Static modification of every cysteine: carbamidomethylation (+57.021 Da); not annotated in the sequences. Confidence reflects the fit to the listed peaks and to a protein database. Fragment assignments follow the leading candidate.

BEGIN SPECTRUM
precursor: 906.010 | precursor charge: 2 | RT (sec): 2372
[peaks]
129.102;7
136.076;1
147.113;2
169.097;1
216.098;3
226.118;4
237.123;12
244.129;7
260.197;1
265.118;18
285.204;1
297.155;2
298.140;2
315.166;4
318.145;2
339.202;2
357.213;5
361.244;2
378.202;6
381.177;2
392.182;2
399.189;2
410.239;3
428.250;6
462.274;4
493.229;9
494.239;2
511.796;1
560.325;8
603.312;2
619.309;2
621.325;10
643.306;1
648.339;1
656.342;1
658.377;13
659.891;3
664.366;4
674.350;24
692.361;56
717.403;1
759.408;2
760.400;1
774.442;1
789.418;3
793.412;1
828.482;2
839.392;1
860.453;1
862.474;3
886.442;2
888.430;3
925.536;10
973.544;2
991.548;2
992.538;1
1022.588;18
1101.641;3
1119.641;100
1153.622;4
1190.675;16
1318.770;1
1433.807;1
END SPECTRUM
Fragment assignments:
- y1-H2O, 129.102
- imm. Y, 136.076
- y1, 147.113
- internal AP, 169.097
- a2, 237.123
- internal DK, 244.129
- y2, 260.197
- b2, 265.118
- internal PAE, 298.140
- internal DKA, 315.166
- internal GLPA, 339.202
- internal LDK, 357.213
- y3, 361.244
- b3, 378.202
- internal YLD, 392.182
- internal PAET, 399.189
- internal LDKA, 428.250
- internal PPPGL, 462.274
- b4, 493.229
- y10(2+), 511.796
- y11(2+), 560.325
- b5-H2O, 603.312
- b5, 621.325
- y6, 658.377
- y13(2+), 659.891
- a6, 664.366
- b6-H2O, 674.350
- b6, 692.361
- y14(2+), 717.403
- b7, 789.418
- y8, 828.482
- y9, 925.536
- y10, 1022.588
- y11, 1119.641
- b11, 1153.622
- y12, 1190.675
- y13, 1318.770
- y14, 1433.807
Best candidate: TYLDKAPPPGLPAETIK
How sure: 90%
Modified residues: none
Elemental formula: C84H135N19O25
Matched intensity: 89%
Bond coverage: 12 of 16
Protein's organism: Homo sapiens
Neutral mass: 1810.005 Da
Order not shown by the fragments: T1-Y2, G10-L11, P12-E14

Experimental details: Sample source (organism): Homo sapiens. Enzyme used for proteolysis: trypsin. Fragment ions were generated by HCD.